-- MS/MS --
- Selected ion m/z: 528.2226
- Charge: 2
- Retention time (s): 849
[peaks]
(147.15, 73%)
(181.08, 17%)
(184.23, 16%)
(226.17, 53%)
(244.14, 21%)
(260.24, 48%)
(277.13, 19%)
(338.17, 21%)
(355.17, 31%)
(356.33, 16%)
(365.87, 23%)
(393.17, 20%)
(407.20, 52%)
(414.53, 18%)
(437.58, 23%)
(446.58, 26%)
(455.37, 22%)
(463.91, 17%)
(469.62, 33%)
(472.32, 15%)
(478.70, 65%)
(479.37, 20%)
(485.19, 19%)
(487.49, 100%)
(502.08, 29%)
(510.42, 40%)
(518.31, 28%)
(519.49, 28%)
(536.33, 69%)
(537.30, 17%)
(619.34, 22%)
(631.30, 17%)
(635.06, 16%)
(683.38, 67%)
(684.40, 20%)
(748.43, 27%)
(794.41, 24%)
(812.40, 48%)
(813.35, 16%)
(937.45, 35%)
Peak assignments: 147.15: y1; 260.24: y2; 407.20: y3; 536.33: y4; 683.38: y5; 812.40: y6; 463.91: y7++; 244.14: b2; 518.31: y4-H2O; 794.41: y6-H2O; 226.17: b2-H2O; 355.17: b3-H2O; 631.30: b5-H2O; 519.49: p-H2O++; 537.30: y4 isotope; 684.40: y5 isotope; 813.35: y6 isotope
Likeliest peptide: ENEM[+15.9949]EM[+15.9949]IK - 0.99
Calculated mass: 1054.4311 Da; Mass error: -0.4 ppm; Explained intensity: 50%; Bonds covered: 7 of 7; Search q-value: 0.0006

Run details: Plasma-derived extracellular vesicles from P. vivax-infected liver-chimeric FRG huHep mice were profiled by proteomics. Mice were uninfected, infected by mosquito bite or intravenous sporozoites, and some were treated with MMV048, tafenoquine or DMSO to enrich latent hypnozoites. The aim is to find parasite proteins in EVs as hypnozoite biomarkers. Sample conditions: material: plasma extracellular vesicles. Peptides were produced with trypsin as the protease. Peptides were fragmented with HCD and the spectra were recorded on Orbitrap Fusion Lumos. MS2 resolution: low (0.5 m/z tolerance).